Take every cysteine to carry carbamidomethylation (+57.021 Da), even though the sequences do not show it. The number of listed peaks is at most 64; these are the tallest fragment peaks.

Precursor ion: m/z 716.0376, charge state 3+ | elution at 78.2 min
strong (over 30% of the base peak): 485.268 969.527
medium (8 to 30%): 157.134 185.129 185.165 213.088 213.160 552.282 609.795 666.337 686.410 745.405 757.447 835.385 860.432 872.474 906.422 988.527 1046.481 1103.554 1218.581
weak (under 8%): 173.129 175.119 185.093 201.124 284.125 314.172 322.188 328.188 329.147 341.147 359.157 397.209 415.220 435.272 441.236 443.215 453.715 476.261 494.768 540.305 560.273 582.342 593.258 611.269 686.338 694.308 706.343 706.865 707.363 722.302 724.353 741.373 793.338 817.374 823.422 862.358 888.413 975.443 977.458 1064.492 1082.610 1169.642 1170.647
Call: AIETYQEAASLPDAPTELVK
Assignment confidence: near certain, 99%
Matched intensity: 64%
Bonds covered: 12 of 19
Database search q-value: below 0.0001
Observed mass: 2145.091 Da
Marked peaks:
  157.13 a2
  173.13 int. SL-CO
  185.09 int. PD-CO
  185.13 b2
  185.17 int. LV-CO
  201.12 int. SL
  213.09 int. PD
  213.16 int. LV
  284.13 int. PDA
  314.17 b3
  329.15 int. QEA
  359.16 int. EAAS
  397.21 b4-H2O
  415.22 b4
  441.24 int. PTEL
  476.26 y9-H2O(2+)
  485.27 y9(2+)
  540.31 int. PTELV
  560.27 b5-H2O
  611.27 int. PDAPTE
  686.41 y6
  706.34 b6
  757.45 y7
  817.37 b7-H2O
  835.39 b7
  872.47 y8
  888.41 b8-H2O
  906.42 b8
  969.53 y9
  977.46 b9
  1046.48 b10-H2O
  1064.49 b10
  1082.61 y10
  1169.64 y11
  1170.65 y11 isotope

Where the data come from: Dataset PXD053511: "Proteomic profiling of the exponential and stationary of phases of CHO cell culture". Origin (species): Cricetulus griseus. Sample details: strain: CHO-K1GS (non-antibody producing); material: cell pellet; medium: CD FortiCHO with 4 mM L-glutamine; treatment: cycloheximide before harvest; dose: 100 µg/ml for 5 min; time: 96 h (exponential phase). The peptides come from proteins digested with trypsin. For these measurements the instrument was Orbitrap Eclipse and fragmentation was done by HCD.